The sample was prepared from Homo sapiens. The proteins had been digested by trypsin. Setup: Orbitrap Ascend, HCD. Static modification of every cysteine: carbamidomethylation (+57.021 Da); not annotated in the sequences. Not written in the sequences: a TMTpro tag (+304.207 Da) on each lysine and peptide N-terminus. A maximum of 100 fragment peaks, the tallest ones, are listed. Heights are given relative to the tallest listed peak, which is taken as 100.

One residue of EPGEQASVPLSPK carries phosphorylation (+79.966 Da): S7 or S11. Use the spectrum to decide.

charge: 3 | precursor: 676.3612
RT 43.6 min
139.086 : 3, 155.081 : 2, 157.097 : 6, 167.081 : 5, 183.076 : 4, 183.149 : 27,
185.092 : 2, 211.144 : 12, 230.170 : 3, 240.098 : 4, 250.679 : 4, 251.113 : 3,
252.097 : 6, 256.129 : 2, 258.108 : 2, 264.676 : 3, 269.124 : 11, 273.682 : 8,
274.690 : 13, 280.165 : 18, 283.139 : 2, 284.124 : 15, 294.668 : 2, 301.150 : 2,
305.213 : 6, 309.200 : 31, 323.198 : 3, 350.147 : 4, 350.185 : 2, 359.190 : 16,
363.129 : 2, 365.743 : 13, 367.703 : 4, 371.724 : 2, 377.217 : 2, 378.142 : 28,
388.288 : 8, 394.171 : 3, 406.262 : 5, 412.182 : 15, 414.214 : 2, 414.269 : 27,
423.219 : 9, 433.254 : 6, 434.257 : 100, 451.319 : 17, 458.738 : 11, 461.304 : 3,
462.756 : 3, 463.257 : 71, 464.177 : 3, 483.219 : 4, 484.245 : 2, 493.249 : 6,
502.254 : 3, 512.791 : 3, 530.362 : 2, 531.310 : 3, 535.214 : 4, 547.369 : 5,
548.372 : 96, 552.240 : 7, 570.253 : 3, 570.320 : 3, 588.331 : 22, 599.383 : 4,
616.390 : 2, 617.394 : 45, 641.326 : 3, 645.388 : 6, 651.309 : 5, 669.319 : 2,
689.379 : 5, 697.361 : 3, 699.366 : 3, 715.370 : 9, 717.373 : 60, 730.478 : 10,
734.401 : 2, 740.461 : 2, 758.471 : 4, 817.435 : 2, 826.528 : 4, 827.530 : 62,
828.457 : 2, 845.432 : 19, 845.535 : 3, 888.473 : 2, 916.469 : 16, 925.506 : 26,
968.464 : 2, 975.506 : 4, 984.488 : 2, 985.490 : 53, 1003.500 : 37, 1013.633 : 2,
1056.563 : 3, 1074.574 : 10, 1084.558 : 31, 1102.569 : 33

The peptide is EPGEQASVPLS[+79.9663]PK; the site is S11. Modification at S11 explains y5^2+ at 463.257, b7 at 1003.500 and b8 at 1102.569; modification at S7 does not.

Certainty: very high, 99%
Ions assigned:
| m/z | ion |
|---|---|
| 451.319 | y1 +K |
| 548.372 | y2 +P |
| 274.690 | y2^2+ |
| 715.370 | y3 +S[+79.9663] |
| 828.457 | y4 +L |
| 925.506 | y5 +P |
| 463.257 | y5^2+ |
| 512.791 | y6^2+ +V |
| 434.257 | b1 +E |
| 531.310 | b2 +P |
| 588.331 | b3 +G |
| 717.373 | b4 +E |
| 845.432 | b5 +Q |
| 916.469 | b6 +A |
| 1003.500 | b7 +S |
| 1102.569 | b8 +V |
| 530.362 | y2-H2O |
| 617.394 | y3-H3PO4 |
| 697.361 | y3-H2O |
| 309.200 | y3-H3PO4^2+ |
| 730.478 | y4-H3PO4 |
| 365.743 | y4-H3PO4^2+ |
| 827.530 | y5-H3PO4 |
| 414.269 | y5-H3PO4^2+ |
| 1013.633 | y7-H3PO4 |
| 570.320 | b3-H2O |
| 699.366 | b4-H2O |
| 985.490 | b7-H2O |
| 1084.558 | b8-H2O |
| 406.262 | a1 |
| 689.379 | a4 |
| 817.435 | a5 |
| 888.473 | a6 |
| 975.506 | a7 |
| 1074.574 | a8 |
| 155.081 | int. PG |
| 183.149 | int. PL-CO |
| 211.144 | int. PL |
| 240.098 | int. EQ-H2O |
| 258.108 | int. EQ |
| 284.124 | int. PGE |
| 378.142 | int. PLS[+79.9663] |
| 412.182 | int. PGEQ |
| 483.219 | int. PGEQA |
| 570.253 | int. PGEQAS |
| 305.213 | cleaved tag |